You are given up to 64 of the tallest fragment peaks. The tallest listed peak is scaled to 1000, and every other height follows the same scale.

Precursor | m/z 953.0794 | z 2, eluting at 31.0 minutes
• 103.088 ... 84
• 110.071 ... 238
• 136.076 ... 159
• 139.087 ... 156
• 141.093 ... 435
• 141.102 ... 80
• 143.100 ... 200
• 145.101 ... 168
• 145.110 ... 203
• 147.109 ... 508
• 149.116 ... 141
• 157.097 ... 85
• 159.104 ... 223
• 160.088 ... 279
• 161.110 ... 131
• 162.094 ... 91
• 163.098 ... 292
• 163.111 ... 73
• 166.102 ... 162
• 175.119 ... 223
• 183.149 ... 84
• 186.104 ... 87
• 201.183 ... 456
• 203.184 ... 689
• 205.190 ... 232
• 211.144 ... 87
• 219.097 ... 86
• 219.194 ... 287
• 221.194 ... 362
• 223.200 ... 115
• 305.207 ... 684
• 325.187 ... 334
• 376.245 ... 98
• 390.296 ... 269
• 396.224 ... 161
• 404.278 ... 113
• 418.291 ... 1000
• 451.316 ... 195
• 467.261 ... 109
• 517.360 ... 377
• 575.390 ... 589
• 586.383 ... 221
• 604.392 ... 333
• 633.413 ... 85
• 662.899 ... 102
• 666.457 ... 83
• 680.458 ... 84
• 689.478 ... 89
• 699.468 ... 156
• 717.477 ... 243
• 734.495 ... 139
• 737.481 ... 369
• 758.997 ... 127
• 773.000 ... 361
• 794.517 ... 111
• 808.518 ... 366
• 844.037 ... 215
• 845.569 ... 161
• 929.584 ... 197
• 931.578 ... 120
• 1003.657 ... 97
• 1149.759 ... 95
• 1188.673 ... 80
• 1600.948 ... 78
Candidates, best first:
- (itraq8)-IVSIK(itraq8)PLNAAAAQ(deam) (prob. 99%)
Modified residues: an iTRAQ 8-plex tag on the N-terminus, an iTRAQ 8-plex tag on K5 and deamidation on Q13
Elemental formula: C72[13C]14H149N21[15N]2O24
Precursor mass error: -6.0 ppm
Matched intensity: 35%
Backbone bonds with an ion: 10 of 12
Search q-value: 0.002
Source protein: Phycobilisome small rod linker polypeptide (cpcD, B0JT34)
Position in protein: 62-74
Species: Microcystis aeruginosa
Residues whose order the peaks leave open: P6-L7, A12-Q13
Fragment assignments: 219.10 [y2], 1188.67 [y9], 418.29 [b1], 517.36 [b2], 604.39 [b3], 717.48 [b4], 1149.76 [b5], 680.46 [b7(2+)], 737.48 [b8(2+)], 773.00 [b9(2+)], 808.52 [b10(2+)], 844.04 [b11(2+)], 586.38 [b3-H2O], 699.47 [b4-H2O], 390.30 [a1], 689.48 [a4], 325.19 [int(PLN)], 396.22 [int(PLNA)], 467.26 [int(PLNAA)]

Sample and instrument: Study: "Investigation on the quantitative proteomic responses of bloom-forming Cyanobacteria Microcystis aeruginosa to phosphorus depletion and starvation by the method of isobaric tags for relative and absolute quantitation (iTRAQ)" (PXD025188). Biological source: Microcystis aeruginosa. The sample: strain: FACHB-905; material: cells; medium: BG-11 with varied phosphorus; time: 7 days; mixed conditions: phosphorus 5.4 mg/L (2 replicates), 0.054 mg/L (3 replicates), 0 mg/L (3 replicates); fraction: SCX fraction 9. The peptides result from digestion with trypsin. MS2 spectra: HCD, acquired on Q Exactive HF.